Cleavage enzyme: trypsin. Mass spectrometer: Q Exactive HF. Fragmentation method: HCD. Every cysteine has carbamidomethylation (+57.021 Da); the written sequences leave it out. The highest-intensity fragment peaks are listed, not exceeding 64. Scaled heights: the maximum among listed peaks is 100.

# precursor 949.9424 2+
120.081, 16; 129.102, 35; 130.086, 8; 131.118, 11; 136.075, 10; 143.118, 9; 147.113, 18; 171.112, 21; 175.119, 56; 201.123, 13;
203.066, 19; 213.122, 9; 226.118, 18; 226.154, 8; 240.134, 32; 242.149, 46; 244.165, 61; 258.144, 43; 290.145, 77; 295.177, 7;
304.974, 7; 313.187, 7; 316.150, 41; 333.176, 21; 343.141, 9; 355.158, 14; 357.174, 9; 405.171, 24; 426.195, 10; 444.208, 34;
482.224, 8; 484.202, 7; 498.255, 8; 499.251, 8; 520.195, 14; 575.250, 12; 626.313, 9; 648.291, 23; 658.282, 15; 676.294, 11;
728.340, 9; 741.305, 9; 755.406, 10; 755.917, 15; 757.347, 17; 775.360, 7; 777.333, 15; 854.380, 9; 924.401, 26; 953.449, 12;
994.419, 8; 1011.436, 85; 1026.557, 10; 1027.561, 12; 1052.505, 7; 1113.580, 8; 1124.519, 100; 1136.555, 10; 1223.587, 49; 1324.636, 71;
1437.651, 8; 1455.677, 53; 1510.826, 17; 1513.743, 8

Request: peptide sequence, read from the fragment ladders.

The precursor, m/z 949.9424 with charge state 2+, has neutral mass 1897.870 Da.

Start at 19.018 (water plus a proton) and follow the y series from the C-terminus:
y1 175.119: +156.101 = R
y2 290.145: +115.026 = D
y3 405.171: +115.026 = D
y4 520.195: +115.024 = D
y5 648.291: +128.096 = K
y6 777.333: +129.042 = E
y7 924.401: +147.068 = F
y8 1011.436: +87.035 = S
y9 1124.519: +113.083 = L/I
y10 1223.587: +99.068 = V
y11 1324.636: +101.049 = T
y12 1455.677: +131.041 = M
Mass difference, last y ion to MH+: 443.20 = a stretch of undetermined residues

Beginning at a proton (1.007), read the b ions from the N-terminus:
b2 203.066: +202.059 = a gap that may be A + M, or D + S (this step gives no order)
b3 316.150: +113.084 = L/I
b4 444.208: +128.058 = Q
b5 575.250: +131.042 = M
b6 676.294: +101.044 = T
b7 775.360: +99.066 = V

Reading, N- to C-terminus: {202.059}LQMTVLSFEKDDDR (unresolved stretches are given as masses). Read L as L or I.

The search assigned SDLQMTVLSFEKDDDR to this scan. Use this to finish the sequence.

202.059 = SD (calculated 202.059)
Its calculated mass is 1897.873 Da, and the precursor gives 1897.870.

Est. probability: 0.99
Peak annotations: 175.119 (y1), 290.145 (y2), 405.171 (y3), 520.195 (y4), 648.291 (y5), 777.333 (y6), 924.401 (y7), 1011.436 (y8), 1124.519 (y9), 1223.587 (y10), 1324.636 (y11), 1455.677 (y12), 728.340 (y12++), 203.066 (b2), 316.150 (b3), 444.208 (b4), 575.250 (b5), 676.294 (b6), 775.360 (b7), 994.419 (y8-NH3), 1437.651 (y12-H2O), 426.195 (b4-H2O), 658.282 (b6-H2O), 757.347 (b7-H2O), 854.380 (b15-NH3++), 201.123 (TV internal), 240.134 (EK-H2O internal), 242.149 (LQ internal), 258.144 (EK internal), 357.174 (DLQ internal), 120.081 (imm(F))